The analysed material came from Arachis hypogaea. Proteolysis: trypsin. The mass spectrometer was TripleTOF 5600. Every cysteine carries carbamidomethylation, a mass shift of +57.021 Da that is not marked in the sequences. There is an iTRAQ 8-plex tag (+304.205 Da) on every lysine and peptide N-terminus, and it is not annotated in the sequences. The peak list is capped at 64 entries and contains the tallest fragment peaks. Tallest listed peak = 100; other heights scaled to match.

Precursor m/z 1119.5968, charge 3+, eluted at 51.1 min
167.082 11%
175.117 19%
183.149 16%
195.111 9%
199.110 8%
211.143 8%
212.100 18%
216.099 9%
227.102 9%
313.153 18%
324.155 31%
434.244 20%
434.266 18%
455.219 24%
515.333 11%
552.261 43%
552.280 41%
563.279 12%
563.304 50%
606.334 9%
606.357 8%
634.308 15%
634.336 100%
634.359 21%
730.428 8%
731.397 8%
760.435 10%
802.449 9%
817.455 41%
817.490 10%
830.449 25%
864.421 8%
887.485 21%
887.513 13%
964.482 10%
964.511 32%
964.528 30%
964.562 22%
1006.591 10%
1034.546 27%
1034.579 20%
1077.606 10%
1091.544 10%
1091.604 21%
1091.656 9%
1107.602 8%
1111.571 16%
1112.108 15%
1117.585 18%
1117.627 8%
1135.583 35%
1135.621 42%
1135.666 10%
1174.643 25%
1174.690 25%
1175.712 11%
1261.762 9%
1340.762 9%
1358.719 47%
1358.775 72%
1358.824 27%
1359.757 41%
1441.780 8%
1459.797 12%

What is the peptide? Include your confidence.
EEAPVGFTPPELDPNTPSPIFGGSTGGLLR
Match confidence: very high

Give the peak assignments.
* 175.12 = y1
* 216.10 = int. TGG
* 313.15 = int. PNT
* 324.16 = int. PPE
* 515.33 = y5
* 563.30 = b2
* 606.33 = a3
* 634.34 = b3
* 731.40 = b4
* 760.44 = y8
* 817.46 = y9
* 830.45 = b5
* 887.49 = b6
* 964.53 = y10
* 1034.55 = b7
* 1077.61 = y11
* 1107.60 = a8
* 1111.57 = y22^2+
* 1117.59 = b8-18
* 1135.58 = b8
* 1174.64 = y12
* 1358.72 = y14
* 1441.78 = y15-18
* 1459.80 = y15

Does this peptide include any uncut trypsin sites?
There are none.

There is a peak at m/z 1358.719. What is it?
You are looking at y14 at m/z 1358.719, which corresponds to the last 14 residues (PSPIFGGSTGGLLR), charge 1+.